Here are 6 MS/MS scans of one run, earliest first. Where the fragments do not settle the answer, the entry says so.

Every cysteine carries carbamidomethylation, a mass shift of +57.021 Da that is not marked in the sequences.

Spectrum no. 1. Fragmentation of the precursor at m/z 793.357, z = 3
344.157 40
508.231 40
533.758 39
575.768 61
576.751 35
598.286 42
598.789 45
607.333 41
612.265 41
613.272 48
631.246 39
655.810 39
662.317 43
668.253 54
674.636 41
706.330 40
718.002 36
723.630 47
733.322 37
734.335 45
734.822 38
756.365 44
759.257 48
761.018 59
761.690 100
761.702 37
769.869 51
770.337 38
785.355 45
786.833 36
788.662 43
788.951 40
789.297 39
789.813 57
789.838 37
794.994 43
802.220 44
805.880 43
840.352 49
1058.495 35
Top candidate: unidentified

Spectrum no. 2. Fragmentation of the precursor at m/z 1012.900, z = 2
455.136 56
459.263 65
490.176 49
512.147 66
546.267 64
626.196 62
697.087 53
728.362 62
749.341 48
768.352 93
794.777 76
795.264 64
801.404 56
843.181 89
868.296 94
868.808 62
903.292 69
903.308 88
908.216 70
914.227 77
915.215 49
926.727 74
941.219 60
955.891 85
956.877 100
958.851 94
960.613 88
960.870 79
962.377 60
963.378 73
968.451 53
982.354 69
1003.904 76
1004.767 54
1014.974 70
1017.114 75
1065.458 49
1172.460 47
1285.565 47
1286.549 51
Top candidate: GGPY[Phospho]GGGNYGPGGSGGSGGYGGR
Confidence: tentative, 60%
Could also be: none of these (tentative, 40%)
Fragment ions:
* 903.308 = b9
* 955.891 = y21²⁺
* 1003.904 = parent-H2O²⁺
* 512.147 = b5
* 626.196 = b7
* 455.136 = b4
* 1065.458 = y13
* 749.341 = y9-H2O
* 1285.565 = y15

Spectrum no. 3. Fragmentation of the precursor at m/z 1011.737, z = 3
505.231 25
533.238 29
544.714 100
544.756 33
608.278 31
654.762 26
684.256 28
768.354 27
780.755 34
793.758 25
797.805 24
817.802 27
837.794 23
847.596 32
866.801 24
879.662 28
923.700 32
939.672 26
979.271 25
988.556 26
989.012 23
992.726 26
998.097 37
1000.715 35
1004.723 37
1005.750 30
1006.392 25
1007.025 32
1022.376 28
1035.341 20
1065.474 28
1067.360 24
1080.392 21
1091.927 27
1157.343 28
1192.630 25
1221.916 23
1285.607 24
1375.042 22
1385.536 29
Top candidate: SGN[Deamidated]FGGSRNMGGPY[Phospho]GGGNYGPGGSGGSGGYGGR
Confidence: speculative, 15%
Could also be: SGNFGGSRN[Deamidated]MGGPY[Phospho]GGGNYGPGGSGGSGGYGGR (speculative, 10%); SGNFGGSRNMGGPY[Phospho]GGGN[Deamidated]YGPGGSGGSGGYGGR (speculative, 10%); none of these (fair, 65%)
Fragment ions (best match):
* 1005.750 = parent-H2O³⁺
* 533.238 = y13²⁺
* 1065.474 = y13
* 817.802 = b17²⁺

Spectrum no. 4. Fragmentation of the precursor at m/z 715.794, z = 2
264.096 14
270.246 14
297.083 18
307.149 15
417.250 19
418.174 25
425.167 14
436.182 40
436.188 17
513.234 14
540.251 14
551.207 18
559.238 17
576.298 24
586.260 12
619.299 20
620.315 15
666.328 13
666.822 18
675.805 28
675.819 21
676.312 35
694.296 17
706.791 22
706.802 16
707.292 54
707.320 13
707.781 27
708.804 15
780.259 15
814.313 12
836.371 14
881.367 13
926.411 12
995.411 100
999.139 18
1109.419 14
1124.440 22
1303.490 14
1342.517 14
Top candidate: RIY[Phospho]GFYDECK
Confidence: speculative, 25%
Could also be: RIYGFY[Phospho]DECK (speculative, 10%); none of these (fair, 65%)
Fragment ions (best match):
* 995.411 = b7
* 707.292 = parent-NH3²⁺
* 418.174 = y3-H2O
* 706.791 = parent-H2O²⁺
* 1124.440 = b8
* 551.207 = y4
* 436.188 = y3
* 307.149 = y2

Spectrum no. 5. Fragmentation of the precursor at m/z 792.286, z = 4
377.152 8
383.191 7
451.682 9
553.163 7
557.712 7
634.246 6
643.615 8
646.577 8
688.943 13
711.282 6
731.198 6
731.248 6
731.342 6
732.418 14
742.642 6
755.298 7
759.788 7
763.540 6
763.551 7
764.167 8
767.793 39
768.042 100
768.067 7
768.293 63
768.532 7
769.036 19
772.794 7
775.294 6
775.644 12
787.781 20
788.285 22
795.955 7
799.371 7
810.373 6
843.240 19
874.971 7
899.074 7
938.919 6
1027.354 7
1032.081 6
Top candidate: CRDDSFFGETS[Phospho]HNYHKFDS[Phospho]EY[Phospho]ER
Confidence: speculative, 20%
Could also be: CRDDS[Phospho]FFGETSHNYHKFDS[Phospho]EY[Phospho]ER (speculative, 15%); CRDDSFFGETSHNY[Phospho]HKFDS[Phospho]EY[Phospho]ER (speculative, 10%); CRDDSFFGET[Phospho]SHNYHKFDS[Phospho]EY[Phospho]ER (speculative, 5%); none of these (tentative, 50%)
Fragment ions (best match):
* 768.293 = b13-H3PO4²⁺
* 787.781 = parent-H2O⁴⁺
* 553.163 = y7²⁺
* 557.712 = b9²⁺
* 711.282 = b12-H3PO4²⁺
* 775.294 = b18³⁺

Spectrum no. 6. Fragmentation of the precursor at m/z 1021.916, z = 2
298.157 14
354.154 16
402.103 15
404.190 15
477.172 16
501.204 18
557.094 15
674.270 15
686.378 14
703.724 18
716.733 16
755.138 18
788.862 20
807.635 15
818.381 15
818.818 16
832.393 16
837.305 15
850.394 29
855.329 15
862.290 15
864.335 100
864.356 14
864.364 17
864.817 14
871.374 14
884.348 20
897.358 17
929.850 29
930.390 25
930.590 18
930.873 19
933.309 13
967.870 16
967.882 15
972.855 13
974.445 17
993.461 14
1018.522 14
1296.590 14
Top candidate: AIMPGQSYGLEDGSCS[Phospho]YK
Confidence: speculative, 20%
Could also be: AIMPGQSYGLEDGS[Phospho]CSYK (speculative, 15%); AIMPGQSYGLEDGSCSY[Phospho]K (speculative, 15%); AIMPGQSY[Phospho]GLEDGSCSYK (speculative, 10%); none of these (tentative, 40%)
Fragment ions (best match):
* 864.335 = y15²⁺
* 929.850 = y16²⁺
* 477.172 = y3
* 674.270 = y12-H3PO4²⁺
* 855.329 = y15-H2O²⁺
* 1018.522 = b10
* 298.157 = b3-H2O

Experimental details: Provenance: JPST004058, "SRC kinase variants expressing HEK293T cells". The sample originates from Homo sapiens. Conditions of this sample: strain: HEK293T; material: cell lysate; extract: TiO2 phosphopeptide enrichment. Proteolysis: trypsin.